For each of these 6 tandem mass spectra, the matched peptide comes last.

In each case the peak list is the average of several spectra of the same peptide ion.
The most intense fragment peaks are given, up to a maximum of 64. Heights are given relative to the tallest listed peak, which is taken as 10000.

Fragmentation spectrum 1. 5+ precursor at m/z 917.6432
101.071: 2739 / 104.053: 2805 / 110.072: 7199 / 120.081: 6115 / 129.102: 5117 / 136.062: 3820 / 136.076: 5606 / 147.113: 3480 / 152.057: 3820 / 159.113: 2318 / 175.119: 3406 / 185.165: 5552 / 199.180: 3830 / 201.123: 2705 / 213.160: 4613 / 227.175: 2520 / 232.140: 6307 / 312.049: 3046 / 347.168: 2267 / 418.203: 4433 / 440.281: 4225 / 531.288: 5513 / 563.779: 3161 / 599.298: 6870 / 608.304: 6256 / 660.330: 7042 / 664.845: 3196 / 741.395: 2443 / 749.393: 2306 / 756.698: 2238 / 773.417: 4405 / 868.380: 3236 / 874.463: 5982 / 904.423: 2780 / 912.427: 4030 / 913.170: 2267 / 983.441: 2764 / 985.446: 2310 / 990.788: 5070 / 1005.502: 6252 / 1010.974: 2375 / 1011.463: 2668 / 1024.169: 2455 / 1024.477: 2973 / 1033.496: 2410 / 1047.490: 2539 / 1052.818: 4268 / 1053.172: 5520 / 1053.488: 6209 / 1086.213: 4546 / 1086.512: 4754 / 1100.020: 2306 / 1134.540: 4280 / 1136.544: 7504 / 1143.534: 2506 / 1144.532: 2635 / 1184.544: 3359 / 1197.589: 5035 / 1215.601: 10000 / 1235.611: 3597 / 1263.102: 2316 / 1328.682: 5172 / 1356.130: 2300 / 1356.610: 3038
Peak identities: 1215.60 (b12), 1136.54 (y10), 110.07 (imm(H)), 660.33 (y6), 599.30 (b12-H2O²⁺), 232.14 (y2), 608.30 (b12²⁺), 1005.50 (y9), 874.46 (y8), 136.08 (imm(Y)), 185.17 (int IV-CO), 531.29 (y5), 1328.68 (b13), 1197.59 (b12-H2O), 213.16 (int IV), 418.20 (y4), 773.42 (y7), 199.18 (a2), 1235.61 (y11), 175.12 (y1), 1184.54 (y21²⁺), 664.85 (b13²⁺), 563.78 (b11-H2O²⁺), 1356.61 (y25²⁺), 104.05 (imm(M)), 1011.46 (y18-NH3²⁺), 227.18 (b2), 741.40 (b6), 347.17 (y3)
Best hit: LIDYHVASGTSAIVSVGTTGESATLN(deam)HDEHADVVMMTLELADGR 90%
Modified residues: deamidation on N26

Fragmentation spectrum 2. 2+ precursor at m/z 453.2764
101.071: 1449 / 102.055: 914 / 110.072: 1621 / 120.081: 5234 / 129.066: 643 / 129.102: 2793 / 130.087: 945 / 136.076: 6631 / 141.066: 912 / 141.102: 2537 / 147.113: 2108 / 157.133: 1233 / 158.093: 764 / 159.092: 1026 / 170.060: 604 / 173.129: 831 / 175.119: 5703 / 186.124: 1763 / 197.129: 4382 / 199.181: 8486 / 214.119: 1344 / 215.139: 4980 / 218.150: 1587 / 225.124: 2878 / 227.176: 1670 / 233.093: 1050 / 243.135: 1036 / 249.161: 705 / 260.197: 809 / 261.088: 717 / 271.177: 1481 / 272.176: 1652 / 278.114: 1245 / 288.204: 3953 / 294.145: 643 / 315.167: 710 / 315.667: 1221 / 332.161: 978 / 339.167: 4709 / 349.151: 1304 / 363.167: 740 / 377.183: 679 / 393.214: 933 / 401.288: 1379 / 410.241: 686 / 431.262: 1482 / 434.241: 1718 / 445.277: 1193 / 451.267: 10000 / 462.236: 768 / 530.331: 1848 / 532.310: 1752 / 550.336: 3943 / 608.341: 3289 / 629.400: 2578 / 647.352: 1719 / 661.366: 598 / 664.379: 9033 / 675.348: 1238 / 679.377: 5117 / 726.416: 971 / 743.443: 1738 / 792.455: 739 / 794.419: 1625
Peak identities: 199.18 (a2), 120.08 (imm(F)), 679.38 (y7), 129.10 (y1-H2O), 147.11 (y1), 532.31 (b5), 227.18 (b2), 218.15 (y2), 431.26 (y5), 214.12 (int GGV), 130.09 (y1-NH3), 363.17 (int FTGG), 792.46 (y8), 315.17 (int TGGV), 661.37 (y7-H2O)
Best hit: LIFTGGVAK 99%
Modified residues: none; Source protein: Envelope biogenesis factor ElyC (elyC, P0AB01)

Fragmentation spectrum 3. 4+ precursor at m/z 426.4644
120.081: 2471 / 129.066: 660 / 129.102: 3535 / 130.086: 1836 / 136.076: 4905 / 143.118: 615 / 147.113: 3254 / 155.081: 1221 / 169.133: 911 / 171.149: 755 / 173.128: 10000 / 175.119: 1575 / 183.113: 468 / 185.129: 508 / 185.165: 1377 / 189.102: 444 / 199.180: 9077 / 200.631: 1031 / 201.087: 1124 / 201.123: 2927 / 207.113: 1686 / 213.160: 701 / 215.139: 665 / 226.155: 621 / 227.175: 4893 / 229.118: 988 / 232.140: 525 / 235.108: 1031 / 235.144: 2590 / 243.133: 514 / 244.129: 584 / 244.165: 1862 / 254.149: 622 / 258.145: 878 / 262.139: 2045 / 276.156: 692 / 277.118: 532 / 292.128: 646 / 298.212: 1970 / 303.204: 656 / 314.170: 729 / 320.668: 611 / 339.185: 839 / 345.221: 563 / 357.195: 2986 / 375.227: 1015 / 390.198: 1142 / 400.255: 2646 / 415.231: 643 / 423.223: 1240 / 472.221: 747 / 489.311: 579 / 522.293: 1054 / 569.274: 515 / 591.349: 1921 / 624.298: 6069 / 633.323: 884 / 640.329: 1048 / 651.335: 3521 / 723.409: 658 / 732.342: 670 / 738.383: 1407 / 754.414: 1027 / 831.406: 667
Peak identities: 136.08 (imm(Y)), 129.10 (y1-H2O), 147.11 (y1), 357.20 (b3), 400.26 (y4), 130.09 (y1-NH3), 200.63 (y4²⁺), 258.15 (y5²⁺), 339.19 (b3-H2O), 472.22 (b4), 732.34 (b6), 831.41 (b7), 303.20 (y3), 254.15 (int PGV), 226.16 (b2), 569.27 (b5)
Best hit: KPMDPYVVEEDPGVK 99%
Modified residues: none; Source protein: Transaldolase A (talA, P0A867)

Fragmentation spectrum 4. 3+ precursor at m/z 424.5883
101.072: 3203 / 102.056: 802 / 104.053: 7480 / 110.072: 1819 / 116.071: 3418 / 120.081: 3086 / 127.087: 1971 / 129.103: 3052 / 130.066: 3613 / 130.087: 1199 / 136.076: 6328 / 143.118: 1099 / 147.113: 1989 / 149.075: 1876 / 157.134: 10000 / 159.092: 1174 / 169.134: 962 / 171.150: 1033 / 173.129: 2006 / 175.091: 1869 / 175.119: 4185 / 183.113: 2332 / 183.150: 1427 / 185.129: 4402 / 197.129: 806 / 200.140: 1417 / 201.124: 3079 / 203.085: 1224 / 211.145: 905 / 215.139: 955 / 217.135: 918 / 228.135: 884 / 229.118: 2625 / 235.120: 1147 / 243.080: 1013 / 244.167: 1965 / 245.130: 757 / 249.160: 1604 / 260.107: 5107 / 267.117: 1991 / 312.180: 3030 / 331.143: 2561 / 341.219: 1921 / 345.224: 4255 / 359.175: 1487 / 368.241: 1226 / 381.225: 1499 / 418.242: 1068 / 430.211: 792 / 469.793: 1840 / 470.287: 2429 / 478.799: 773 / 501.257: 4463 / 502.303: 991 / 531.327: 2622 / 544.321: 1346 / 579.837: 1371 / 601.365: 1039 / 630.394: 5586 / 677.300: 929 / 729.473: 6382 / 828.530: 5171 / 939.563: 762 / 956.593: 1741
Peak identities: 157.13 (a2), 104.05 (imm(M)), 630.39 (y5), 828.53 (y7), 185.13 (b2), 101.07 (imm(Q)), 129.10 (y1-H2O), 531.33 (y4), 331.14 (int AMQ), 470.29 (y8-NH3²⁺), 147.11 (y1), 469.79 (y8-H2O²⁺), 956.59 (y8), 359.18 (int MQV), 579.84 (y10²⁺), 544.32 (y9²⁺), 130.09 (y1-NH3), 418.24 (y3), 430.21 (int AMQV), 478.80 (y8²⁺), 939.56 (y8-NH3)
Best hit: LAMQVVVLRDK 99%
Modified residues: none; Source protein: Glycine--tRNA ligase beta subunit (glyS, P00961)

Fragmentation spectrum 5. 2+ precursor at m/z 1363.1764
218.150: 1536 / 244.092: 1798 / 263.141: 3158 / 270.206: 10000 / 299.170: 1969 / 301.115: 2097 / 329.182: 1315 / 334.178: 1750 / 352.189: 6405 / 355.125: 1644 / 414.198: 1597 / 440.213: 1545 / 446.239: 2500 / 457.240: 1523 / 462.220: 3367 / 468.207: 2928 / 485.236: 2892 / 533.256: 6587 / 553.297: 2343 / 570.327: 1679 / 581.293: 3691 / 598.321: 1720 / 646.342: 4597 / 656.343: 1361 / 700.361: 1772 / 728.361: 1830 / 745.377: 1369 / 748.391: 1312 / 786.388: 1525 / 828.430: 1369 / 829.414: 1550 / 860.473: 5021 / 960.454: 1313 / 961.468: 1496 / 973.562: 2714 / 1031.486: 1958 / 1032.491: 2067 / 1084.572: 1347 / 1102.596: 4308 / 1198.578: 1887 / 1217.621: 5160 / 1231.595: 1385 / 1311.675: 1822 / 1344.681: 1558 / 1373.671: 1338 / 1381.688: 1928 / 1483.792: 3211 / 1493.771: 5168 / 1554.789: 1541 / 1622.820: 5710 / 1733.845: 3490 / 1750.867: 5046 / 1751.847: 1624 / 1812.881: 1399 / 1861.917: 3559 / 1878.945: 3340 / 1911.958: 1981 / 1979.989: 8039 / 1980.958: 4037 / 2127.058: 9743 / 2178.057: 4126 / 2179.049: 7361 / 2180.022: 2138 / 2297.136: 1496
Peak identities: 2127.06 (y18), 1979.99 (y17), 533.26 (y5), 1622.82 (y14), 1493.77 (y13), 1217.62 (y11), 1750.87 (y15), 860.47 (y8), 646.34 (y6), 1102.60 (y10), 581.29 (b6-H2O), 1861.92 (y16-NH3), 1733.85 (y15-NH3), 462.22 (y4), 1878.95 (y16), 468.21 (b5-H2O), 973.56 (y9), 728.36 (b7-H2O), 1751.85 (y15 isotope), 829.41 (b8-H2O), 218.15 (y2), 2297.14 (y20), 1084.57 (y10-H2O), 329.18 (y3-H2O)
Best hit: LAN(deam)EGIFTQQELYDELLTLADEAK 95%
Modified residues: deamidation on N3; Source protein: Chromosome partition protein MukE (mukE, P22524)

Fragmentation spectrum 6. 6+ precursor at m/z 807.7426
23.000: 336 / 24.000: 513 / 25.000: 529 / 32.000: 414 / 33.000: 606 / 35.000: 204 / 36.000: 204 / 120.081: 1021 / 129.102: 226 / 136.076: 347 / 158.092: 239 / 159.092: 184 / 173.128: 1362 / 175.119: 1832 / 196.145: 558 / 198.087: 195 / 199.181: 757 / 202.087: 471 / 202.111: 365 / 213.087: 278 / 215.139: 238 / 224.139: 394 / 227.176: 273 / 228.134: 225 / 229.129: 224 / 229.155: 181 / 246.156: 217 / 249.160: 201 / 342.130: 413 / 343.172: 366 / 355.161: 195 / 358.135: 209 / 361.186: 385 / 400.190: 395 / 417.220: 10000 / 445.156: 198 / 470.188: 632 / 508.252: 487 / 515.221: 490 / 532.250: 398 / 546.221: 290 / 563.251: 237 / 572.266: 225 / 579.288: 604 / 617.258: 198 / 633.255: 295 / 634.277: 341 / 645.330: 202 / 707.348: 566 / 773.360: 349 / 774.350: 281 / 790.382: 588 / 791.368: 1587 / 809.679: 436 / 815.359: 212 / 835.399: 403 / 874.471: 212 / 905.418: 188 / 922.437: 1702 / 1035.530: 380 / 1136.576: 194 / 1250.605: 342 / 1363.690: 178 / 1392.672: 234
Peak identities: 175.12 (y1), 922.44 (y8), 120.08 (imm(F)), 470.19 (int PDEQ), 579.29 (y5), 707.35 (y6), 508.25 (y4), 342.13 (int PDE), 835.40 (y7), 361.19 (y3), 1035.53 (y9), 343.17 (y3-H2O), 136.08 (imm(Y)), 1250.61 (y11), 633.26 (int PDEQY), 158.09 (y1-NH3), 572.27 (b11-H2O²⁺), 1136.58 (y10), 905.42 (y8-NH3), 1363.69 (y12)
Best hit: LGDYGSPLRDSALM(ox)LSLLEEN(deam)KLLPDEQYSLLNTLSQQAFGER 85% / anything else 15%
Modified residues: oxidation on M14 and deamidation on N21

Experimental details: Sample source (organism): Escherichia coli. Fragmentation mode: HCD.